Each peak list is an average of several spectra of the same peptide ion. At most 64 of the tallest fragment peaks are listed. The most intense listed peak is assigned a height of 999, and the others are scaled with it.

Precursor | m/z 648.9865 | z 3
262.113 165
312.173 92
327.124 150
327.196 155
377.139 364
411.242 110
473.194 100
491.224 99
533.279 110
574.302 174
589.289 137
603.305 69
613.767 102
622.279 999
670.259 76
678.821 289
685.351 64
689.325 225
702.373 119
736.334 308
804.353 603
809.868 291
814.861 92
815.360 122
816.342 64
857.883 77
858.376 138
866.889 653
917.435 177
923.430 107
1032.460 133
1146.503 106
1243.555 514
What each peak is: internal NF 262.11, y2 312.17, internal PND 327.12, b3 327.20, internal NFD 377.14, y3 411.24, y4 574.30, b5 589.29, y10-NH3^2+ 613.77, y10^2+ 622.28, internal PNDIDD 670.26, y11^2+ 678.82, b6-NH3 685.35, y5 689.33, b6 702.37, y12^2+ 736.33, y6 804.35, y13^2+ 809.87, y14-H2O^2+ 857.88, y14-NH3^2+ 858.38, y14^2+ 866.89, y7 917.44, y15^2+ 923.43, y8 1032.46, y9 1146.50, y10 1243.56
Candidates:
1. VINFDLPNDIDDYVHR (prob. 99%)
Explained intensity: 91%
Bonds covered: 14 of 15

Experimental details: The sample material stems from Zea mays. Fragmentation = CID.